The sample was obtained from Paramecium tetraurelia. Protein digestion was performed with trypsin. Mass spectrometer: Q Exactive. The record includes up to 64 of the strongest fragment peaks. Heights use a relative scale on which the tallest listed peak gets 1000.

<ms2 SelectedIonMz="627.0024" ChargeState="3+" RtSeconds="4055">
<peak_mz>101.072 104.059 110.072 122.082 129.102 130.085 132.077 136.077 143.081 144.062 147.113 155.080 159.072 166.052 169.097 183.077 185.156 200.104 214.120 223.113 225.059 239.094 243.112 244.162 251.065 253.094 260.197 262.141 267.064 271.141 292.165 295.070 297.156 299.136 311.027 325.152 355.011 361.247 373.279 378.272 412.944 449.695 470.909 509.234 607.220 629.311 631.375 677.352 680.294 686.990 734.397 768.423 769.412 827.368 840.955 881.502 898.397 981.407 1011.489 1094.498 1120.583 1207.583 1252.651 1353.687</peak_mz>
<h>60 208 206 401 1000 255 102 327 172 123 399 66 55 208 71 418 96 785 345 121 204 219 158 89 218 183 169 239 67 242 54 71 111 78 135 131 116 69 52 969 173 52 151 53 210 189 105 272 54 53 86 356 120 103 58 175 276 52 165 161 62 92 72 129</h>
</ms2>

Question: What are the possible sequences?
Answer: AQAAALTDQQLHEEIIK
Probability: 99%
Also possible: none

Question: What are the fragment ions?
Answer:
  129.102 y1-H2O
  200.104 b2
  183.077 b2-NH3
  147.113 y1
  768.423 y6
  214.120 internal AAA
  677.352 y11^2
  130.085 y1-NH3
  271.141 b3
  110.072 imm(H)
  881.502 y7
  260.197 y2
  325.152 b4-NH3
  1353.687 y11
  769.412 y13^2
  631.375 y5
  1252.651 y10
  1120.583 y9-NH3
  101.072 imm(Q)
  509.234 internal LHEE
  373.279 y3

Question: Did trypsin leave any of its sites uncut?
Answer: Missed sites: 0.

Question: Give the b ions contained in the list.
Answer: b2 and b3.